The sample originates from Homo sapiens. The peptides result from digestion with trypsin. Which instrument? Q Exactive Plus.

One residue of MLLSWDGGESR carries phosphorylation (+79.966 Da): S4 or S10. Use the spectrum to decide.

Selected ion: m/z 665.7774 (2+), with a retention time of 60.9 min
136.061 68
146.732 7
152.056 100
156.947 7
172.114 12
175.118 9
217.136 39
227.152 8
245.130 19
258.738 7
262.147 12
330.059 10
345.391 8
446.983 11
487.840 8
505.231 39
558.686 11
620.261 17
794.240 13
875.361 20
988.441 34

It is S4, and not S10, that fits y2 at 262.147, y5 at 505.231 and y6 at 620.261. Site assignment: S4 (MLLS[Phospho]WDGGESR).

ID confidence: 0.99
Fragment matches: y1 (175.12), y2 (262.15), y5 (505.23), y6 (620.26), b2 (245.13), y8-H3PO4 (875.36), y9-H3PO4 (988.44), a2 (217.14)